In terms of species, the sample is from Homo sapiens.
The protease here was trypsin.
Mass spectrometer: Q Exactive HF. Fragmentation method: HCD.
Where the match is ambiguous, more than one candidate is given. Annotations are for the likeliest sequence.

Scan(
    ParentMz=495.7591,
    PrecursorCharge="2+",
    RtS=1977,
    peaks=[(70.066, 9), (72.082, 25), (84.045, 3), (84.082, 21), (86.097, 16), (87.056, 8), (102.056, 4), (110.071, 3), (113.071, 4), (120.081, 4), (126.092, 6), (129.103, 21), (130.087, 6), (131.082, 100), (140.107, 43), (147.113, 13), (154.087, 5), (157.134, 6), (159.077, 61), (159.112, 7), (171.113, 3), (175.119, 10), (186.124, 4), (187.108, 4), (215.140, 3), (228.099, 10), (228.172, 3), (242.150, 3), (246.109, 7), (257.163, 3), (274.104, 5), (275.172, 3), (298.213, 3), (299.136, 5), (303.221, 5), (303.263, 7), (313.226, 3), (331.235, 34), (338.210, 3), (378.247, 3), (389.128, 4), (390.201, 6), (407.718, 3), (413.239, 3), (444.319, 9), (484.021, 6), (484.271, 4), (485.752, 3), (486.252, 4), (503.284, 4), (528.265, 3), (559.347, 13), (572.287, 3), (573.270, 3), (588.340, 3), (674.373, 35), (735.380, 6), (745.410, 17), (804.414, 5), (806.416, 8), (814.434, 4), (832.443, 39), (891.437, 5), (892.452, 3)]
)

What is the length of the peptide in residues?
Length: 9 residues.

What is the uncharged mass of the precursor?
It is 989.504 Da, since (m/z − 1.00728) × 2 gives that value.

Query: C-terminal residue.
Lysine (K).

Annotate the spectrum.
- y1 +K, 147.11
- y2 +K[+56.0262], 331.24
- y3 +I, 444.32
- y4 +D, 559.35
- y5 +D, 674.37
- y6 +A, 745.41
- y7 +S, 832.44
- b2 +SA, 159.08
- b3 +S, 246.11
- y1-H2O, 129.10
- y1-NH3, 130.09
- y2-H2O, 313.23
- y7-H2O, 814.43
- y7-H2O 2+, 407.72
- b3-H2O, 228.10
- b4-H2O, 299.14
- a2, 131.08
- SAD internal, 274.10
- IK[+56.0262] internal, 298.21
- DIK[+56.0262] internal, 413.24
- DDIK[+56.0262] internal, 528.27
- imm(K-NH3), 84.08
- imm(L/I), 86.10

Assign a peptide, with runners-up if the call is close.
SASADDIK[+56.0262]K
Probability: 90%

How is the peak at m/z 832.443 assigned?
Peak m/z 832.443 -> y7: the last 7 residues (SADDIKK), charge 1+.

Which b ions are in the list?
b2 and b3.